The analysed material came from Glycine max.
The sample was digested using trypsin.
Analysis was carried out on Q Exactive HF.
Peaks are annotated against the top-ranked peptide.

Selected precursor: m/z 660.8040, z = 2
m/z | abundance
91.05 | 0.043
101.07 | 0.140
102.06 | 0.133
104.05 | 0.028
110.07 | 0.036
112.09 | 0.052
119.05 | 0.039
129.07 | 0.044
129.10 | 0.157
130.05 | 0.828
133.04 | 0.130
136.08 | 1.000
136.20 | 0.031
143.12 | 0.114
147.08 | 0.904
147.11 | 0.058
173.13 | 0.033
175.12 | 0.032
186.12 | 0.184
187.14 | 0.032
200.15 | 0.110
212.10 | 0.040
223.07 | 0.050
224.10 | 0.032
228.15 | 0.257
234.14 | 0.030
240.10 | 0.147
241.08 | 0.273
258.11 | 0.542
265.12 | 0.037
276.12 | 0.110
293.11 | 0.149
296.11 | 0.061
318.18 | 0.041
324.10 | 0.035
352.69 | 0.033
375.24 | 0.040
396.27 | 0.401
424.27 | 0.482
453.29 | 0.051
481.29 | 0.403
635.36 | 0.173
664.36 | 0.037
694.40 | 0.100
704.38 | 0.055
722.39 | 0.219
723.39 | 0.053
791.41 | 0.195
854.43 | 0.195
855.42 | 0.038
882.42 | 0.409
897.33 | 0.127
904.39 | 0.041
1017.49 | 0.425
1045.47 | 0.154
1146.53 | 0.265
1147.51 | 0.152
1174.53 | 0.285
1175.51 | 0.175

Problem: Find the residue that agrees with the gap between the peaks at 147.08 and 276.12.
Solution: gap=129.04; residue=glutamate (E); residue mass=129.04

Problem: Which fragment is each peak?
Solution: 147.08 y1 +Q, 276.12 y2 +E, 897.33 y8, 228.15 b2 +RA, 424.27 b4 +PV, 481.29 b5 +G, 635.36 b7 +PG, 318.18 b7 2+, 722.39 b8 +S, 882.42 b9 +C[+57.0215], 1045.47 b10 +Y, 1174.53 b11 +E, 129.07 y1-H2O, 130.05 y1-NH3, 258.11 y2-H2O, 704.38 b8-H2O, 352.69 b8-H2O 2+, 200.15 a2, 396.27 a4, 453.29 a5, 694.40 a8, 854.43 a9, 1017.49 a10, 1146.53 a11, 212.10 internal GPG, 265.12 internal YE-CO, 293.11 internal YE, 296.11 internal C[+57.0215]Y-CO, 324.10 internal C[+57.0215]Y, 101.07 immonium Q, 102.06 immonium E, 112.09 immonium R-NH3, 133.04 immonium C(cam), 136.08 immonium Y

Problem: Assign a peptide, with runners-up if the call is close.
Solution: RAPVGPGSC[+57.0215]YEQ
Reliability: near certain
Competing matches: none

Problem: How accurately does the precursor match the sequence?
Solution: The error is +0.5 ppm relative to the theoretical m/z of 660.8037.